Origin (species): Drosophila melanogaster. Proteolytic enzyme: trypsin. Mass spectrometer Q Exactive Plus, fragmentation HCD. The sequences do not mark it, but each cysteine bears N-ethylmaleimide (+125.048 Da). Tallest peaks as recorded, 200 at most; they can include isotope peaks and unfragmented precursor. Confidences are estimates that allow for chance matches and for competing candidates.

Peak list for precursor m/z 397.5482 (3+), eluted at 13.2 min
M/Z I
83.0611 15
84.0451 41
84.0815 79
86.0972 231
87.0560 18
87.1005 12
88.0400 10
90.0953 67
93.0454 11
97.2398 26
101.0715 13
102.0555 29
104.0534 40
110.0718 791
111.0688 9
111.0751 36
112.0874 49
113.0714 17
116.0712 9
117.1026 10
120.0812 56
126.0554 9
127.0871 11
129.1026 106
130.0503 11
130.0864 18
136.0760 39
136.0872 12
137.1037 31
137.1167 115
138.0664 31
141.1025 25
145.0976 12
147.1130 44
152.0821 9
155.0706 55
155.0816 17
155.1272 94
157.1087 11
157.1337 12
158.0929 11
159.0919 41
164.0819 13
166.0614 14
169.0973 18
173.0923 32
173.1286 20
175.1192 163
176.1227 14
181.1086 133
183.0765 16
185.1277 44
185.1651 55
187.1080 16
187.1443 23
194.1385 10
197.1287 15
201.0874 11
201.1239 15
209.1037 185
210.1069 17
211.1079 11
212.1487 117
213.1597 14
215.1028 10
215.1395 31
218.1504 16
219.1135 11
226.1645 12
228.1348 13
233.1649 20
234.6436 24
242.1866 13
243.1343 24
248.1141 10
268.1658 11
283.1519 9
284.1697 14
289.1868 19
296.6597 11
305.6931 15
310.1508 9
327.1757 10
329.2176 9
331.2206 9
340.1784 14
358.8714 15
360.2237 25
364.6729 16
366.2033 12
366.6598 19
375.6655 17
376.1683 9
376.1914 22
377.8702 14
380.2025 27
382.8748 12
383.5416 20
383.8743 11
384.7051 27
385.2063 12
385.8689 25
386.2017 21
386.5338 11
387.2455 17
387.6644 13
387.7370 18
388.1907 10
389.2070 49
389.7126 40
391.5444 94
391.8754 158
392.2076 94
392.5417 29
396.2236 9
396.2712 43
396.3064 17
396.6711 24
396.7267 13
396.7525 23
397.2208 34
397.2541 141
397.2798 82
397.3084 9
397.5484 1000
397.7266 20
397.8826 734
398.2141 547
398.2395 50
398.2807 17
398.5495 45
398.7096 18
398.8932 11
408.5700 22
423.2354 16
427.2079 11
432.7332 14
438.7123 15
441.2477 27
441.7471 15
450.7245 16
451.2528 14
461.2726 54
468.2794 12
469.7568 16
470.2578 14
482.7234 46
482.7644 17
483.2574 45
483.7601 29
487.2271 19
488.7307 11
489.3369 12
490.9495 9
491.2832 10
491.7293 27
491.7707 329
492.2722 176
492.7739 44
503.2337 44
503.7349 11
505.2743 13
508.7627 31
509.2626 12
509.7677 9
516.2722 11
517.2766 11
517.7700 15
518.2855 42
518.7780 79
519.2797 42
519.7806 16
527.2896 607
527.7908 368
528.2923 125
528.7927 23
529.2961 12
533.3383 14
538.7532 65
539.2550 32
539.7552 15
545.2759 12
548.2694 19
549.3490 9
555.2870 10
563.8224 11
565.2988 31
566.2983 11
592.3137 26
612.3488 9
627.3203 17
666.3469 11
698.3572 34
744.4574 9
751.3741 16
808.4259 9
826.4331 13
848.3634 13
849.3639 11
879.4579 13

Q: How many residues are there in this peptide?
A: 9 amino acid residues.

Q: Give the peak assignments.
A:
175.1192 y1
331.2206 y2
468.2794 y3
234.6436 y3++
384.7051 y5++
441.2477 y6++
491.7707 y7++
527.2896 y8++
209.1037 b2
310.1508 b3
423.2354 b4
508.7627 b8++
157.1087 y1-H2O
158.0929 y1-NH3
451.2528 y3-NH3
565.2988 y4-NH3
283.1519 y4-NH3++
751.3741 y5-NH3
376.1914 y5-NH3++
432.7332 y6-NH3++
482.7644 y7-H2O++
483.2574 y7-NH3++
518.2855 y8-H2O++
518.7780 y8-NH3++
181.1086 a2
391.5444 prec-H2O+++
391.8754 prec-NH3+++
397.5484 prec+++
145.0976 internal-AT-CO
155.0816 internal-AT-H2O
173.0923 internal-AT
187.1443 internal-TL-CO
197.1287 internal-TL-H2O
215.1395 internal-TL
86.0972 immonium L/I
87.0560 immonium N
110.0718 immonium H
112.0874 immonium R-NH3
159.0919 immonium W
87.1005 immonium L/I 13C
111.0751 immonium H 13C
176.1227 y1 13C
210.1069 b2 13C
385.2063 y5++ 13C
392.2076 prec-NH3+++ 13C
392.5417 prec-NH3+++ 13C2
397.8826 prec+++ 13C
398.2141 prec+++ 13C2
398.5495 prec+++ 13C3
441.7471 y6++ 13C
483.7601 y7-NH3++ 13C
492.2722 y7++ 13C
492.7739 y7++ 13C2
509.2626 b8++ 13C
509.7677 b8++ 13C2
519.2797 y8-NH3++ 13C
519.7806 y8-NH3++ 13C2
527.7908 y8++ 13C
528.2923 y8++ 13C2
528.7927 y8++ 13C3
566.2983 y4-NH3 13C

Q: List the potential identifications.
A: HATLWNHRR
Probability correct: 99%

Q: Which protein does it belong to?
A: Transcription factor Clamp (Clamp, Q9V9N4), residues 456 to 464.

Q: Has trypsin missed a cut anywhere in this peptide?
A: Total missed: 1 (after R8).

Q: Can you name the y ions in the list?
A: y1, y2, y3, y5, y6, y7 and y8.